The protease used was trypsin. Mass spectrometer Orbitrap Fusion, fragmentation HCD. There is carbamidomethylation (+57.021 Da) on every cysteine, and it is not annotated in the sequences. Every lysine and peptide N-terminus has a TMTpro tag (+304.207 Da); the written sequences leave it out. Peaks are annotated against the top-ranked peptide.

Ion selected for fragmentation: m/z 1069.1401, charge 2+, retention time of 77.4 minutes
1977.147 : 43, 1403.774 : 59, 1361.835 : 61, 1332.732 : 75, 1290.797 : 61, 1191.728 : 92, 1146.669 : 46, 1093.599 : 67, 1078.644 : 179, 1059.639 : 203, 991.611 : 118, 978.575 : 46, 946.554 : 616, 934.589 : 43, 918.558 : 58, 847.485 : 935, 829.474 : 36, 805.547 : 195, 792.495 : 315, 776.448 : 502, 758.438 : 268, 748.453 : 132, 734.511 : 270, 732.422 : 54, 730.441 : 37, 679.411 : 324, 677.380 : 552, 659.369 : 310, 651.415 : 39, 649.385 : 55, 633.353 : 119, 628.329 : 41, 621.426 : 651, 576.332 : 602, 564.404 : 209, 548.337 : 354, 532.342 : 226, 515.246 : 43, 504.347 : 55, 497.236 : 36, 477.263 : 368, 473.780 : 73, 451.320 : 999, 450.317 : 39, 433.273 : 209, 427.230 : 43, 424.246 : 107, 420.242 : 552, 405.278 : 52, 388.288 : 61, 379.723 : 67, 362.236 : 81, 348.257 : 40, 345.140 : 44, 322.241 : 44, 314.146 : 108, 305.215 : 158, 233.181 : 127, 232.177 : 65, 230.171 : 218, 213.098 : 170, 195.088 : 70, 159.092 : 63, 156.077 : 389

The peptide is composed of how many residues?
Number of residues: 16.

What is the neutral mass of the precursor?
Take the m/z, subtract 1.00728, multiply what remains by 2, and you get 2136.266 Da.

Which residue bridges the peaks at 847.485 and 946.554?
Subtraction gives 99.069, which matches the residue mass of valine (V) (99.068).

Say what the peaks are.
451.320 y1, 564.404 y2, 621.426 y3, 734.511 y4, 805.547 y5, 934.589 y6, 991.611 y7, 1078.644 y8, 1191.728 y9, 1290.797 y10, 1361.835 y11, 420.242 b1, 477.263 b2, 576.332 b3, 677.380 b4, 776.448 b5, 847.485 b6, 946.554 b7, 1059.639 b8, 1146.669 b9, 1332.732 b11, 1403.774 b12, 659.369 b4-H2O, 758.438 b5-H2O, 829.474 b6-H2O, 548.337 a3, 649.385 a4, 748.453 a5, 918.558 a7, 345.140 SGEA internal, 305.215 cleaved tag

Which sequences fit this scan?
DGVTVAVISGEALGIK
Chance of being right: 99%
Other candidates: -

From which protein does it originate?
Pirin (Pir, Q5M827), residues 145 to 160.

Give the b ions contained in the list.
b1, b2, b3, b4, b5, b6, b7, b8, b9, b11 and b12.